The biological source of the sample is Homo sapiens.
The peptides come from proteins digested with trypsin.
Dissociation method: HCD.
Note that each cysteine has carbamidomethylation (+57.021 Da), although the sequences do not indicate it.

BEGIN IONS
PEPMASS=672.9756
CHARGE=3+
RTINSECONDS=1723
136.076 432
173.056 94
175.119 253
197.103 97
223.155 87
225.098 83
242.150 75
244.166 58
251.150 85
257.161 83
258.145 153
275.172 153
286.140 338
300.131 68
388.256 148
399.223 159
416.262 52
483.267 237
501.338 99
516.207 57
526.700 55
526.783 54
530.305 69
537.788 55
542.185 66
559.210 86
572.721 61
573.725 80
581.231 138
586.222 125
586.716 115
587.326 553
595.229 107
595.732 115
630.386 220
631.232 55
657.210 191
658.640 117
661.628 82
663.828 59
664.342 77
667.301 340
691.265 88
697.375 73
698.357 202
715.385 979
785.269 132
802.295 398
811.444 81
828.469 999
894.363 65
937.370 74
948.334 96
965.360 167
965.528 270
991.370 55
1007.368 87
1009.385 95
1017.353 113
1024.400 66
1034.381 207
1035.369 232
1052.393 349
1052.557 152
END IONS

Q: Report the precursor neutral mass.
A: Neutral mass: 2015.905 Da; formula: (m/z − 1.00728) × 3.

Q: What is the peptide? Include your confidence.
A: (+43.01)-DREDDQYSHLQGNQLR
Estimated confidence: almost certain, 99%
Next best: none found

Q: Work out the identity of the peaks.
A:
136.076,immonium Y
175.119,y1+
197.103,internal SH-CO
223.155,internal HL-CO
225.098,internal SH
242.150,internal LQ
251.150,internal HL
300.131,internal QGN
416.262,y3+
483.267,y8++
516.207,internal REDD
526.700,b8++
526.783,y9++
530.305,y4+
542.185,b4-NH3+
559.210,b4+
586.222,b9-H2O++
586.716,b9-NH3++
587.326,y5+
595.229,b9++
595.732,b9++ M+1
657.210,b5-NH3+
663.828,y11-NH3++
667.301,parent-NH3+++
698.357,y6-NH3+
715.385,y6+
785.269,b6-NH3+
802.295,b6+
811.444,y7-NH3+
828.469,y7+
937.370,a7+
948.334,b7-NH3+
965.360,b7+
965.528,y8+
1024.400,a8+
1034.381,b8-H2O+
1035.369,b8-NH3+
1052.393,b8+
1052.557,y9+